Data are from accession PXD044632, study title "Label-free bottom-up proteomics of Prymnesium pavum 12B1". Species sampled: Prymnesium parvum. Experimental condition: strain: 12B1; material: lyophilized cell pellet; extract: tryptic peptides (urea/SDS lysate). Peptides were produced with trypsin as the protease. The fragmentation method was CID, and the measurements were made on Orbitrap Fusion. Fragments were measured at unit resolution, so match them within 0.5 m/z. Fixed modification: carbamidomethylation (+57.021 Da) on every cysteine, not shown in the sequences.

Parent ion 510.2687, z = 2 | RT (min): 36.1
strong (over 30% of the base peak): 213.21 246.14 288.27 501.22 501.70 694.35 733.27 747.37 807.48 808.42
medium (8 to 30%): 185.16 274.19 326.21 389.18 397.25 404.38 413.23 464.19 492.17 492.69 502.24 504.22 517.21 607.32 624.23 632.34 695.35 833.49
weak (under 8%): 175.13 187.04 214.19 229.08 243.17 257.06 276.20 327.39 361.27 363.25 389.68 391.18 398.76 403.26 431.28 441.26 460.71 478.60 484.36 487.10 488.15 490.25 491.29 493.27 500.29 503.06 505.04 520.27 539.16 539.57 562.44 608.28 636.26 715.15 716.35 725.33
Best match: VLLSSDETR, probability 99%
Modified residues: none | Formula: C42H74N12O17 | Precursor error: -6.5 ppm | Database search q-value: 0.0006 | Protein match: Hint domain-containing protein (AB1Y20_015272, A0AB34JXX7) | Location: 37-45 | Organism: Prymnesium parvum | Observed mass: 1018.523 Da
Assigned peaks:
y1+: 175.13
a2+: 185.16
b2+: 213.21
y2+: 276.20
b3+: 326.21
y7++: 404.38
b4+: 413.23
b5+: 500.29
precursor-H2O++: 501.70
y4+: 520.27
y5+: 607.32
y5+ M+1: 608.28
y6+: 694.35
y6+ M+1: 695.35
y7+: 807.48
y7+ M+1: 808.42